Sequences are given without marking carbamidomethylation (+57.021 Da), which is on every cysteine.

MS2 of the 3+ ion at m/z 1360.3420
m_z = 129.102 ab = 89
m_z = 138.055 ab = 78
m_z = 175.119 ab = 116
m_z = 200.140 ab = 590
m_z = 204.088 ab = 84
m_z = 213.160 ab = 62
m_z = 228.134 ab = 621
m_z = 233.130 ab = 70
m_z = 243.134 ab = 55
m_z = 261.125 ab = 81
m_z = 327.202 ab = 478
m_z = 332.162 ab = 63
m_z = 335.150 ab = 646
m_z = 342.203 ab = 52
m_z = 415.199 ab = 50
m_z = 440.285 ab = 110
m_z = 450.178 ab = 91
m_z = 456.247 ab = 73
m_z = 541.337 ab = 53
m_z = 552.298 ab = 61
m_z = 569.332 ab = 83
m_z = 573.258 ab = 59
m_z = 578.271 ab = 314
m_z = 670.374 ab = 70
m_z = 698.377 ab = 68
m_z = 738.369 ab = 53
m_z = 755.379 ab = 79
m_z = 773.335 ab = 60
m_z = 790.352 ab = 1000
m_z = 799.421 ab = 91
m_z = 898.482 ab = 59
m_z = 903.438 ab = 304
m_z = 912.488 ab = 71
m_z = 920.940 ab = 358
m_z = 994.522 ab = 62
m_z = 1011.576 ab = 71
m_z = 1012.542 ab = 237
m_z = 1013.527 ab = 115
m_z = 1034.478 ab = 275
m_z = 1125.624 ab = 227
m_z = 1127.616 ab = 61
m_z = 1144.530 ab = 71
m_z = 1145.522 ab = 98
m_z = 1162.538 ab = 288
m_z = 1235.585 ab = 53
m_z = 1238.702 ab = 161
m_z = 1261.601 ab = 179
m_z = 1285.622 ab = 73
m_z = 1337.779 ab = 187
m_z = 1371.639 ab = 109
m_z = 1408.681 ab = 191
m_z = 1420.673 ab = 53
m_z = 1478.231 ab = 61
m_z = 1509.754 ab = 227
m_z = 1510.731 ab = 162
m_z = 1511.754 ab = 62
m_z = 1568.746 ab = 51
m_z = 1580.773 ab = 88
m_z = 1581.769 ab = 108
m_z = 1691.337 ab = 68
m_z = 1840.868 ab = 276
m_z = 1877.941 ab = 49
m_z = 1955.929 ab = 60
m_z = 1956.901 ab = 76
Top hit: NIVLEEGKEILVGDVGQTVEDPYATFVQMLPDKDCR with an M+1 precursor [0.80]; else NIVLEEGKEILVGDVGQ(deam)TVEDPYATFVQMLPDKDCR [0.05]
Deamidation and a 13C precursor both add about 1 Da.
Source protein: ADF-H domain-containing protein (A0A5F9C8D3)
Observed mass: 4078.004 Da (M+1 peak)
Annotated peaks (first sequence):
mz,ion
175.12,y1
200.14,a2
213.16,int IV
228.13,b2
233.13,int PY-28
243.13,int LE
261.13,int PY
327.20,b3
332.16,int PYA
335.15,y2
342.20,int VLE
440.29,b4
450.18,y3
541.34,a5
552.30,b5-17
569.33,b5
573.26,y9-17^2
578.27,y4
670.37,a6
698.38,b6
738.37,b7-17
755.38,b7
773.34,y6-17
790.35,y6
903.44,y7
920.94,y15^2
994.52,b9-18
1012.54,b9
1034.48,y8
1125.62,b10
1144.53,y9-18
1145.52,y9-17
1162.54,y9
1235.59,y21^2
1238.70,b11
1261.60,y10
1337.78,b12
1408.68,y11
1420.67,y25^2
1580.77,y13
1581.77,y13 M+1
1840.87,y15
1955.93,y16

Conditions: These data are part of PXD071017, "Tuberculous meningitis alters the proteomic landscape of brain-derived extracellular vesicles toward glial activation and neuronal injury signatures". The sample analysed here came from Oryctolagus cuniculus. Brain-derived extracellular vesicles were isolated from young rabbits with tuberculous meningitis (Mycobacterium tuberculosis infection) and from age-matched uninfected controls. Label-free proteomics compared the EV protein content between infected and uninfected animals, with 5 animals per group. Conditions of this sample: material: brain-derived extracellular vesicles. Proteolysis: trypsin. Acquired on Orbitrap Exploris 240.